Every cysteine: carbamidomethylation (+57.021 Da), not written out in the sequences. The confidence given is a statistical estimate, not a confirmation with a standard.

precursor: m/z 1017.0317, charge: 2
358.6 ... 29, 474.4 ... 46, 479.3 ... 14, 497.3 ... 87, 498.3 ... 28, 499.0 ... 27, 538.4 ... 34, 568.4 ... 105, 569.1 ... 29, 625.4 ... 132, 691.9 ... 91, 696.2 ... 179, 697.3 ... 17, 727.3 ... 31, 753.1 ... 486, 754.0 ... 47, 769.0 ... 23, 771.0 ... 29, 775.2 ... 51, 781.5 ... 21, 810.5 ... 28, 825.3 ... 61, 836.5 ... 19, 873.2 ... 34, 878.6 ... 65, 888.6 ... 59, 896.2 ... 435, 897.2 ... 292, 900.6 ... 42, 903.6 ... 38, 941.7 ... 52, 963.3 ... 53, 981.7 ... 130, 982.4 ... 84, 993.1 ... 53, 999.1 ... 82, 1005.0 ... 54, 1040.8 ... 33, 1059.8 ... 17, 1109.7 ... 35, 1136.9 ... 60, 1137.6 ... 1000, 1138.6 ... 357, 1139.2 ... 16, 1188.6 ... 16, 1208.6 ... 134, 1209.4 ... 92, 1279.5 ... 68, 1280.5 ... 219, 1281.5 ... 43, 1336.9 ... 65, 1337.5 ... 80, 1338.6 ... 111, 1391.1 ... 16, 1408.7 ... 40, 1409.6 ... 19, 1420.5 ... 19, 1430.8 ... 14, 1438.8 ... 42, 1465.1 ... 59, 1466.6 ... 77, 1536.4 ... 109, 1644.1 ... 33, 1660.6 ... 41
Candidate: no reliable match

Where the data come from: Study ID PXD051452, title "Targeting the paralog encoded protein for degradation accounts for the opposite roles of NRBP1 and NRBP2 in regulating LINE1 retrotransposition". The biological material was derived from Homo sapiens. Proteins were subjected to digestion with trypsin. The fragment scans are low resolution (about ±0.5 m/z).